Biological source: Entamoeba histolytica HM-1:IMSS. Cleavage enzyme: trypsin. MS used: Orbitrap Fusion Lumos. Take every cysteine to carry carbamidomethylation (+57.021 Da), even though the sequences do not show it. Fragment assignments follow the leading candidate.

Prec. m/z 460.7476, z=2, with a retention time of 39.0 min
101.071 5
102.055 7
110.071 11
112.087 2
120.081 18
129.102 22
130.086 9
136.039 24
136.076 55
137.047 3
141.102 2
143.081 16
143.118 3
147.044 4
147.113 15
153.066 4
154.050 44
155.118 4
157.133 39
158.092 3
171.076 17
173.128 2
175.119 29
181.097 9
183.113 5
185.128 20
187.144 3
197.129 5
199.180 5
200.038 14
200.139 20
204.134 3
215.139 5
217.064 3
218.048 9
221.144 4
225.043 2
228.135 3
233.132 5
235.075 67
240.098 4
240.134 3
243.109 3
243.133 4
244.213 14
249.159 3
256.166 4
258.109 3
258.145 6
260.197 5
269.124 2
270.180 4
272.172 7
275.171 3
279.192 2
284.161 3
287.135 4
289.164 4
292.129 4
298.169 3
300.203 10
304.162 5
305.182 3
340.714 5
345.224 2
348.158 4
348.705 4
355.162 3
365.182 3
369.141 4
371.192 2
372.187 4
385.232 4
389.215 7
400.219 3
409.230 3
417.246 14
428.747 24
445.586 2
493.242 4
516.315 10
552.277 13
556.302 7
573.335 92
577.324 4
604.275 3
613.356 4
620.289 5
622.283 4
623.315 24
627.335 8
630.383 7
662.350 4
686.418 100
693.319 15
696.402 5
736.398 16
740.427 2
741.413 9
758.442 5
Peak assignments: 175.12 y1 +R, 304.16 y2 +E, 417.25 y3 +I, 516.32 y4 +V, 573.34 y5 +G, 686.42 y6 +I, 235.08 b2 +SM(ox), 348.16 b3 +I, 158.09 y1-17, 287.14 y2-17, 400.22 y3-17, 171.08 b2-64, 217.06 b2-18, 284.16 b3-64, 428.75 p-64^2, 270.18 IGV internal, 102.06 immonium E, 112.09 immonium R-17
Hits:
  SM(ox)IGVIER (confidence 99%)
Monoisotopic mass: 919.4797 Da
Mass error: +1.0 ppm
Intensity explained: 37%
Protein's organism: Entamoeba histolytica
Measured neutral mass: 919.481 Da
Probable co-eluting peptide: ALIAYNQK, 2+, precursor 460.76. Ions: 147.11 y1, 185.13 b2, 275.17 y2, 389.22 y3, 552.28 y4, 623.32 y5, 736.40 y6